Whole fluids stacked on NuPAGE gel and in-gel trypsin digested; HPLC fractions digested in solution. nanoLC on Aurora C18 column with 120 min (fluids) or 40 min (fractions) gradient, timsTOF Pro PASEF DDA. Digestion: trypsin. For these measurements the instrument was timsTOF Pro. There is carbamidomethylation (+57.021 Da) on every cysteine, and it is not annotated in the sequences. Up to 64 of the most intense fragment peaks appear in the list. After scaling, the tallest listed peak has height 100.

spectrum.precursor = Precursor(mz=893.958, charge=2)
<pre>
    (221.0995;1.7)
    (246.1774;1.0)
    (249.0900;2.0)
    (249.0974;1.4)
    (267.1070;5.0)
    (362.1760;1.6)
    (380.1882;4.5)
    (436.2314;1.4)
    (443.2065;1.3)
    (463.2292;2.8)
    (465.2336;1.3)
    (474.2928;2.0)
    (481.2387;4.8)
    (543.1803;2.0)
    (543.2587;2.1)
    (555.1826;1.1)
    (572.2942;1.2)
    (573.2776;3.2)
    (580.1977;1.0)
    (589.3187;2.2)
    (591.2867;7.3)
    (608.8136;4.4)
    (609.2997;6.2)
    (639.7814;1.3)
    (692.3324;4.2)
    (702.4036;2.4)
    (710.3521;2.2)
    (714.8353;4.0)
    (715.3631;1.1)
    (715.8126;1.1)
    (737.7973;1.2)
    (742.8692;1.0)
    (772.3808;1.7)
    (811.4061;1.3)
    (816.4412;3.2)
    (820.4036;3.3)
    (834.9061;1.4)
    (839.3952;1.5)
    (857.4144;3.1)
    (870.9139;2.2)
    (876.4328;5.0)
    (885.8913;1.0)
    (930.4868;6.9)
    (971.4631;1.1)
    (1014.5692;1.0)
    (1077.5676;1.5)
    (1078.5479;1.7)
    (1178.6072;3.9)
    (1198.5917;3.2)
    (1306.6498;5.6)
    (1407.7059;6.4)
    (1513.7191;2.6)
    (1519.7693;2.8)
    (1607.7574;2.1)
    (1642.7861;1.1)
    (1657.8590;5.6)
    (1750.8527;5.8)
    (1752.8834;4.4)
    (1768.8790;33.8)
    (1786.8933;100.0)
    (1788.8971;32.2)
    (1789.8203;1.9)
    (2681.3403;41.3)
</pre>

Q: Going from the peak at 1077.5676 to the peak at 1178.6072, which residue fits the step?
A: The distance between the peaks is 101.0396, which fits the residue mass of threonine (T), 101.0477.

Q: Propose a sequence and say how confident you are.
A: EHITQTFDNINDLVK (probable, 95%)

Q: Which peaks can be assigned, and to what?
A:
ion	m/z
y(2)	246.1774
y(4)	474.2928
y(8)	930.4868
y(9)	1077.5676
y(10)	1178.6072
y(11)	1306.6498
y(12)	1407.7059
y(14)	1657.8590
b(2)	267.1070
b(3)	380.1882
b(4)	481.2387
b(5)	609.2997
b(6)	710.3521
b(7)	857.4144
b(12)^2	714.8353
b(2)-H2O	249.0974
b(3)-H2O	362.1760
b(4)-H2O	463.2292
b(5)-H2O	591.2867
b(6)-H2O	692.3324
b(7)-H2O	839.3952
p	1786.8933

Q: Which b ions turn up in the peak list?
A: b2, b3, b4, b5, b6, b7 and b12.